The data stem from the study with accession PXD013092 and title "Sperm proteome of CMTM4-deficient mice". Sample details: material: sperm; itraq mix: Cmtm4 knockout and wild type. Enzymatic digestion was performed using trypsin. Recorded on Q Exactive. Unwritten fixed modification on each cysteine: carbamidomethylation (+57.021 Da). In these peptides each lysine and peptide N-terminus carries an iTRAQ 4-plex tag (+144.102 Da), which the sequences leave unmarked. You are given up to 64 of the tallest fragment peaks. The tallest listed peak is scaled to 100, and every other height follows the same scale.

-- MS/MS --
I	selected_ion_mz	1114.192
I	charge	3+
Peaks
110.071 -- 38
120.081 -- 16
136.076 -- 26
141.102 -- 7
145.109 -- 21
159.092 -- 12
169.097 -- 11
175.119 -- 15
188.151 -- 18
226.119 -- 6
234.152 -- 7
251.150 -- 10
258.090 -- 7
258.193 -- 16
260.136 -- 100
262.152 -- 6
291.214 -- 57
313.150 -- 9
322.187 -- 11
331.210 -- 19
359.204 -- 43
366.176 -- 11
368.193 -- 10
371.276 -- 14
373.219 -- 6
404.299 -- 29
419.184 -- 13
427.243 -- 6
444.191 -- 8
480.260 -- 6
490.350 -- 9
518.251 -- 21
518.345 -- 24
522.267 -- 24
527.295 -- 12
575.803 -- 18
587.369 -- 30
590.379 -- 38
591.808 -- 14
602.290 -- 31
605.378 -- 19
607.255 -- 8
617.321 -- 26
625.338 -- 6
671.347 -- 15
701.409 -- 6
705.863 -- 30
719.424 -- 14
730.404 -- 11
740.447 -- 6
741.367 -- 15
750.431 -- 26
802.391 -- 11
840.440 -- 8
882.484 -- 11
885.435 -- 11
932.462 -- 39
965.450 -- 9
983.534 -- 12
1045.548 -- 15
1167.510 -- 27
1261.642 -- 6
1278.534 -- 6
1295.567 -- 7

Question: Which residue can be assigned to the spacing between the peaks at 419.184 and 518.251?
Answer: The residue matching the gap of 99.067 is valine (V), residue mass 99.068.

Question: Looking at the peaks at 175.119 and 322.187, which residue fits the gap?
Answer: Gap 147.068: phenylalanine (F), residue mass 147.068.

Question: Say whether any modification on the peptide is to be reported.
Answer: The answer is no.

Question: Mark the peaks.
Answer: 175.119 (y1+ +R); 322.187 (y2+ +F); 226.119 (y3++ +E); 522.267 (y4+ +A); 1167.510 (y10+); 1295.567 (y11+ +Q); 419.184 (b2+ +NC); 518.251 (b3+ +V); 617.321 (b4+ +V); 730.404 (b5+ +L); 932.462 (b7+ +SD); 1045.548 (b8+ +I); 591.808 (b9++ +H); 705.863 (b11++ +ID); 885.435 (b14++ +IMD); 1278.534 (y11-NH3+); 366.176 (internal-DIH); 110.071 (imm H); 120.081 (imm F); 136.076 (imm Y); 145.109 (whole tag)

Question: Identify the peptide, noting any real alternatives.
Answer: NCVVLSDIHIDIMDYIQPATCTDAEFR [very high, 99%]

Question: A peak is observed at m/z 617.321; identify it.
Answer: m/z 617.321 is due to b4+, that is, the first 4 residues (NCVV), charge 1+.